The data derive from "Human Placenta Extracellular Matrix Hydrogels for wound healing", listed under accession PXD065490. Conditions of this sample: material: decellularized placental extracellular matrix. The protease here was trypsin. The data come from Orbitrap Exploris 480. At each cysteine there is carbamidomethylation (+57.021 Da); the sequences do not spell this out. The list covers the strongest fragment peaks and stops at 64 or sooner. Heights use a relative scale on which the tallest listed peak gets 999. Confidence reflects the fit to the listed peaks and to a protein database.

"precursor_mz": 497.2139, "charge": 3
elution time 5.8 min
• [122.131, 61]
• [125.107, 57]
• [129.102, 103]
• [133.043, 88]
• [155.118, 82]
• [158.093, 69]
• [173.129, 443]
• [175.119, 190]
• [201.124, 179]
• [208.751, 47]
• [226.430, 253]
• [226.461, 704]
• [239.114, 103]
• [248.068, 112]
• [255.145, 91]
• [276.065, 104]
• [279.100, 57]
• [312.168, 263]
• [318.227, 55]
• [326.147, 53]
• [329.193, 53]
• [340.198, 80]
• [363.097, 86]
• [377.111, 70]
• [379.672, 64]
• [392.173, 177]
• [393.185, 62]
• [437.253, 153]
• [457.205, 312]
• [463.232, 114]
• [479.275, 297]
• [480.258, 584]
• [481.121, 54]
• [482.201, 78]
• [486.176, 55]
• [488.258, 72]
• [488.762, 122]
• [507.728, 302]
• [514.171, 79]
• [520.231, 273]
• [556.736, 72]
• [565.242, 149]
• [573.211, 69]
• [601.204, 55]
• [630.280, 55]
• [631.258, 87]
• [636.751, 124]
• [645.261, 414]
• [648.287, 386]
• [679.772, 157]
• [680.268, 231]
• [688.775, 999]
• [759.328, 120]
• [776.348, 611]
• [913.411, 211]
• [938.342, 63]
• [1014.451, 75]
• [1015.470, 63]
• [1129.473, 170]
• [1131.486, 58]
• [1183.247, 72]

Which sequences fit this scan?
- LSCDTHQQQGCR	99%

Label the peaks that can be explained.
y(1) = 175.119, y(3) = 392.173, y(4) = 520.231, y(5) = 648.287, y(6) = 776.348, y(7) = 913.411, y(7) 2+ = 457.205, y(8) = 1014.451, y(8) 2+ = 507.728, y(9) = 1129.473, y(9) 2+ = 565.242, y(10) 2+ = 645.261, y(11) 2+ = 688.775, b(2) = 201.124, y(1)-NH3 = 158.093, y(5)-NH3 = 631.258, y(6)-NH3 = 759.328, y(9)-NH3 2+ = 556.736, y(10)-NH3 2+ = 636.751, y(11)-H2O 2+ = 679.772, y(11)-NH3 2+ = 680.268, a(2) = 173.129, internal TH = 239.114, internal CD = 276.065, internal SCD = 363.097, internal CDT = 377.111, internal DTHQ = 482.201, internal CDTH = 514.171, Imm-C(cam) = 133.043